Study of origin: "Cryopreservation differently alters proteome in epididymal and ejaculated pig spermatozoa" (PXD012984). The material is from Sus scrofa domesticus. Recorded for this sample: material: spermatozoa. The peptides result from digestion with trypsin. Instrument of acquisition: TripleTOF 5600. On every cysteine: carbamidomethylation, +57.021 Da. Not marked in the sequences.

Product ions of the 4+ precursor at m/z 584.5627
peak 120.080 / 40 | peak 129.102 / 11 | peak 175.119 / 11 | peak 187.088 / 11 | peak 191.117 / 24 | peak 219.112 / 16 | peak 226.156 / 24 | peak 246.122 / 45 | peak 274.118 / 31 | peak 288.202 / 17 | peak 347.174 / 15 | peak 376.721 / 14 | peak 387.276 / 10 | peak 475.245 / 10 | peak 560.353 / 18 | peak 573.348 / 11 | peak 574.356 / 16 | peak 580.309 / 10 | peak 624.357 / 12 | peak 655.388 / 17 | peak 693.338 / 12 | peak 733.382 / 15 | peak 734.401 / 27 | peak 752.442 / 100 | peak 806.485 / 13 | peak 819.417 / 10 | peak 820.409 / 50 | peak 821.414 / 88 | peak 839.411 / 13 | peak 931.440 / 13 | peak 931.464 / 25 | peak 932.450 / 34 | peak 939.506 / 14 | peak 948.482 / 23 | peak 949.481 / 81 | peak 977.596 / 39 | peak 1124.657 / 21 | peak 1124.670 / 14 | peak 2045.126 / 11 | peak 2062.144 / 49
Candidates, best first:
1) SWNQQHFALVFPKPPRPGTK - 0.90
Mods: none | Molecular formula: C110H163N31O26 | Precursor error: -7.2 ppm | Explained intensity: 38% | Order not shown by the fragments: S1-W2, N3-V10, P12-K13, P15-K20
Annotation:
120.080 immonium F
129.102 y(1)-H2O
246.122 a(2)
274.118 b(2)
376.721 y(7)++
580.309 p-NH3++++
655.388 y(6)
752.442 y(7)
977.596 y(9)
1124.657 y(10)
2045.126 y(18)-NH3
2062.144 y(18)